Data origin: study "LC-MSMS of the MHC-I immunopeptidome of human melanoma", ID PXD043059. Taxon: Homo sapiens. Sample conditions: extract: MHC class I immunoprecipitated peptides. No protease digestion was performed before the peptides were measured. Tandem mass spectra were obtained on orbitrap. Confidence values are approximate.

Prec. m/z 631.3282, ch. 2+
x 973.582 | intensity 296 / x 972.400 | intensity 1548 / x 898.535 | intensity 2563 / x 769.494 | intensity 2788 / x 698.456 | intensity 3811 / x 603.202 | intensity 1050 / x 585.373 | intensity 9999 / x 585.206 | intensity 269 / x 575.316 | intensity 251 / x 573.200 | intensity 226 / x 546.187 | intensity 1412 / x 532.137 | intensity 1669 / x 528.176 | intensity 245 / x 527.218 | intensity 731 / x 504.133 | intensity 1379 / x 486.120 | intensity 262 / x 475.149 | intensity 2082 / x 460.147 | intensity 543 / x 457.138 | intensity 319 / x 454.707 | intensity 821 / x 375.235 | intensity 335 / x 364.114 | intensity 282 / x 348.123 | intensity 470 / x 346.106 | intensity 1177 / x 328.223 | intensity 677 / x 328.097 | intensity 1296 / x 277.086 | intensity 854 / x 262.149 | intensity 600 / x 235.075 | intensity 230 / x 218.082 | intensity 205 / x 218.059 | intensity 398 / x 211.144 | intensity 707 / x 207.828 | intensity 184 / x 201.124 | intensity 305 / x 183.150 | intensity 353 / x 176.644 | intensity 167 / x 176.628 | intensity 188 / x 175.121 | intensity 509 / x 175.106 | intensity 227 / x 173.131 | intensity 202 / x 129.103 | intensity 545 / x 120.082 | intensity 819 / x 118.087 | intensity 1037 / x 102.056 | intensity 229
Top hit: ESM[Oxidation]EALPILSR, very high, 99%
Modified residues: oxidation on M3
Formula: C53H92N14O19S
Precursor mass error: +2.7 ppm
Intensity explained: 65%
Bonds covered: 7 of 10
Source protein: Calmodulin-regulated spectrin-associated protein 1 (CAMSAP1, Q5T5Y3)
Position in protein: 1426-1436
Observed mass: 1260.642 Da
Residues the ladder does not order: E1-M3, P7-I8
Assignments: 102.056 a1 | 175.121 y1 | 183.150 int. LP-CO | 201.124 int. LS | 211.144 int. LP | 235.075 int. SM[Oxidation] | 262.149 y2 | 277.086 int. M[Oxidation]E | 346.106 b3-H2O | 348.123 int. M[Oxidation]EA | 364.114 b3 | 375.235 y3 | 475.149 b4-H2O | 546.187 b5-H2O | 585.373 y5 | 698.456 y6 | 769.494 y7 | 898.535 y8